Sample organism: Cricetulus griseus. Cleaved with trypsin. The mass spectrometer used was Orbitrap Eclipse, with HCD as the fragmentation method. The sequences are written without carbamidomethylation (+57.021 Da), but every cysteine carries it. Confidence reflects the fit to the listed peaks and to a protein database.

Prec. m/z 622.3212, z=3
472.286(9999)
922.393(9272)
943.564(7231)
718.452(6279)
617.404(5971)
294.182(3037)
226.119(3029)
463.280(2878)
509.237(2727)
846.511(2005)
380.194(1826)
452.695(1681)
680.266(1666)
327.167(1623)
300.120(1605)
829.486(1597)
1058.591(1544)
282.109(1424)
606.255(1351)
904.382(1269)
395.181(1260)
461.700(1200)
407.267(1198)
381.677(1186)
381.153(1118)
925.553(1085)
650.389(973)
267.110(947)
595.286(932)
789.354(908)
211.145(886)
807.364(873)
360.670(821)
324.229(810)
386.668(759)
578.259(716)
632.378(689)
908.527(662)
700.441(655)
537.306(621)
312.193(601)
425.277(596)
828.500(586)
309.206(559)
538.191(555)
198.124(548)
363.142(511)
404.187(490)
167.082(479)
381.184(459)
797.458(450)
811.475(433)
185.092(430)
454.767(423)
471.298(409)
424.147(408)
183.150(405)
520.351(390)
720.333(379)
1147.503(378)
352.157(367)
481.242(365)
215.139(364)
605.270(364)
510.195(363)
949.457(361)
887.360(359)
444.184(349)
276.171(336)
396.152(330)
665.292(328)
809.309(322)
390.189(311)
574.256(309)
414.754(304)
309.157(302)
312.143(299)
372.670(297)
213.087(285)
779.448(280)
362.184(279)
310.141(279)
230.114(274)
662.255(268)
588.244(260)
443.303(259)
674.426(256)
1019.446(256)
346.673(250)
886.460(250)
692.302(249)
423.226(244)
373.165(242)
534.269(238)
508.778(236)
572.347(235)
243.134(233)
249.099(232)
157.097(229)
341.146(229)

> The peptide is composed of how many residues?
Its length is 16 residues.

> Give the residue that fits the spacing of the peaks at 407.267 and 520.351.
The two peaks differ by 113.084; this matches leucine or isoleucine (L/I), residue mass 113.084.

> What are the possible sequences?
LEHENPSDPQTPLIFK
Confidence in the match: 99%

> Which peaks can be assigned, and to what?
294.182 -> y_2 +FK; 407.267 -> y_3 +I; 520.351 -> y_4 +L; 617.404 -> y_5 +P; 309.206 -> y_5²⁺; 718.452 -> y_6 +T; 846.511 -> y_7 +Q; 943.564 -> y_8 +P; 472.286 -> y_8²⁺; 1058.591 -> y_9 +D; 243.134 -> b_2 +LE; 380.194 -> b_3 +H; 509.237 -> b_4 +E; 312.143 -> b_5²⁺ +N; 720.333 -> b_6 +P; 360.670 -> b_6²⁺; 807.364 -> b_7 +S; 404.187 -> b_7²⁺; 922.393 -> b_8 +D; 461.700 -> b_8²⁺; 1019.446 -> b_9 +P; 1147.503 -> b_10 +Q; 574.256 -> b_10²⁺; 276.171 -> y_2-H2O; 700.441 -> y_6-H2O; 828.500 -> y_7-H2O; 829.486 -> y_7-NH3; 414.754 -> y_7-H2O²⁺; 925.553 -> y_8-H2O; 463.280 -> y_8-H2O²⁺; 362.184 -> b_3-H2O; 605.270 -> b_5-H2O; 606.255 -> b_5-NH3; 352.157 -> b_6-NH3²⁺; 789.354 -> b_7-H2O; 395.181 -> b_7-H2O²⁺; 904.382 -> b_8-H2O; 452.695 -> b_8-H2O²⁺; 215.139 -> a_2; 481.242 -> a_4; 157.097 -> int PS-CO; 167.082 -> int PS-H2O; 183.150 -> int PL-CO; 185.092 -> int PS; 198.124 -> int PQ-CO; 211.145 -> int PL; 213.087 -> int DP; 226.119 -> int PQ; 230.114 -> int QT; 249.099 -> int EH-H2O; 267.110 -> int EH; 282.109 -> int PSD-H2O; 300.120 -> int PSD; 309.157 -> int PQT-H2O; 312.193 -> int TPL; 324.229 -> int PLI; 327.167 -> int PQT; 341.146 -> int ENP; 363.142 -> int HEN-H2O; 381.153 -> int HEN; 396.152 -> int EHE; 425.277 -> int TPLI; 471.298 -> int PLIF; 510.195 -> int EHEN; 537.306 -> int PQTPL; 650.389 -> int PQTPLI